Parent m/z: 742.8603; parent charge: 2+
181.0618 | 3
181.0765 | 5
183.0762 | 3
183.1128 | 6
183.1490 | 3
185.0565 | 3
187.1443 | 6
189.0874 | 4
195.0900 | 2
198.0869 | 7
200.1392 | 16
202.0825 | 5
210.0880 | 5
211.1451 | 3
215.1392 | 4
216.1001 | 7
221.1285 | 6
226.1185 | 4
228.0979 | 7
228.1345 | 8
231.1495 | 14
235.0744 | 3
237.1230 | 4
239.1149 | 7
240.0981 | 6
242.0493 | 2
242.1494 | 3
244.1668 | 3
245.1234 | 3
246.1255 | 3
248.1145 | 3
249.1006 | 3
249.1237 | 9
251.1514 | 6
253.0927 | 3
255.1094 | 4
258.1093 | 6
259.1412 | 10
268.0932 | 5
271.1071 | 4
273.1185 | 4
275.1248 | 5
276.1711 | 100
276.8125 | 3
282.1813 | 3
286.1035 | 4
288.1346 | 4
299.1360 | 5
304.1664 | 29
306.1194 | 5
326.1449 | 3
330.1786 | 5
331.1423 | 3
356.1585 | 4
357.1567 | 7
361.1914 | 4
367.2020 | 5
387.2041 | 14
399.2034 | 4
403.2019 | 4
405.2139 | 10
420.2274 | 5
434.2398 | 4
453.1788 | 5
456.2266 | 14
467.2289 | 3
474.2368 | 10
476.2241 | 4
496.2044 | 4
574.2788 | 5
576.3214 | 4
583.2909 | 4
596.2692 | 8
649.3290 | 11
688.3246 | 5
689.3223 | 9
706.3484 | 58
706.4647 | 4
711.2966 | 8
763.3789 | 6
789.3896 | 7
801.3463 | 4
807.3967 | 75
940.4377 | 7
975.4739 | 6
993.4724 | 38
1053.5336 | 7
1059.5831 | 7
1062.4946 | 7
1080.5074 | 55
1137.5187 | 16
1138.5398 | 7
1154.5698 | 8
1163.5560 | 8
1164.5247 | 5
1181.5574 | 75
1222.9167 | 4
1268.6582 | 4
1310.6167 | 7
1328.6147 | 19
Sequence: [Carbamidomethyl]-VFTSWTGGGTSATR, 0.80
Neutral mass: 1483.706 Da
Labelled peaks:
  189.09 internal TS
  198.09 internal TGG-H2O
  216.10 internal TGG
  221.13 internal FT-CO
  249.12 internal FT
  259.14 y2-NH3
  273.12 internal TGGG
  276.17 y2
  288.13 internal WT
  304.17 b2
  330.18 y3-NH3
  387.20 b3-H2O
  405.21 b3
  434.24 y4
  474.24 b4-H2O
  649.33 y7
  689.32 y8-NH3
  706.35 y8
  789.39 y9-H2O
  807.40 y9
  975.47 y10-H2O
  993.47 y10
  1062.49 y11-H2O
  1080.51 y11
  1163.56 y12-H2O
  1164.52 y12-NH3
  1181.56 y12
  1310.62 b13
  1328.61 y13

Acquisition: Protein digestion was performed with trypsin. Fragmentation by HCD; spectra measured on Q Exactive.